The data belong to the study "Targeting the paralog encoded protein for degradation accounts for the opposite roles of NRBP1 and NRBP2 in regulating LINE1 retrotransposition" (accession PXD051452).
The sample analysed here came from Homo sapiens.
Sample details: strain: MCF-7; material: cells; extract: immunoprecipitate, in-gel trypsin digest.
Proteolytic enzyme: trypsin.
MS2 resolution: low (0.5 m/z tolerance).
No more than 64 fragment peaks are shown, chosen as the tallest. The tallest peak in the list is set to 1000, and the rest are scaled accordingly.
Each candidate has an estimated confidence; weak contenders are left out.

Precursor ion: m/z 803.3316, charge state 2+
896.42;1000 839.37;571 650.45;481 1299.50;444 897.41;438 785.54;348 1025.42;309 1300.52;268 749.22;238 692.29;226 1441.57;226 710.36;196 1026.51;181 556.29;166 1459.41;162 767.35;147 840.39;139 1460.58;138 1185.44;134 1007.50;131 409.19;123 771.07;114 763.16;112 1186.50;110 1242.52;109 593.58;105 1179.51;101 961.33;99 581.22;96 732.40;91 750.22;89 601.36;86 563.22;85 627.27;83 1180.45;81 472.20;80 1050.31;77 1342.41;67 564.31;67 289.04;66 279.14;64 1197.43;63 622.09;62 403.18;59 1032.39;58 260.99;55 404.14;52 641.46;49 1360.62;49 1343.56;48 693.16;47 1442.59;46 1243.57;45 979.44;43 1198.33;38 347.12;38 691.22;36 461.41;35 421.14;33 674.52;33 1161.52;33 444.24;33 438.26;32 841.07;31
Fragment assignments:
409.19	y3 +YVK
556.29	y4 +M[+15.9949]
627.27	y5 +A
839.37	y7 +PD
896.42	y8 +G
1025.42	y9 +E
1185.44	y10 +C[+57.0215]
1242.52	y11 +G
1299.50	y12 +G
650.45	y12++
421.14	b4
581.22	b5 +C[+57.0215]
710.36	b6 +E
767.35	b7 +G
979.44	b9 +PD
1050.31	b10 +A
1197.43	b11 +M[+15.9949]
1360.62	b12 +Y
1459.41	b13 +V
1007.50	y9-H2O
289.04	b2-H2O
347.12	b3-NH3
403.18	b4-H2O
563.22	b5-H2O
692.29	b6-H2O
749.22	b7-H2O
961.33	b9-H2O
1032.39	b10-H2O
1342.41	b12-H2O
1441.57	b13-H2O
279.14	a2
750.22	b7-H2O M+1
840.39	y7 M+1
897.41	y8 M+1
1026.51	y9 M+1
1186.50	y10 M+1
1198.33	b11 M+1
1243.57	y11 M+1
1300.52	y12 M+1
1343.56	b12-H2O M+1
1442.59	b13-H2O M+1
1460.58	b13 M+1
Candidate sequences: {"[+42.0106]-TYGGC[+57.0215]EGPDAM[+15.9949]YVK": "25%"}
Neutral mass: 1604.649 Da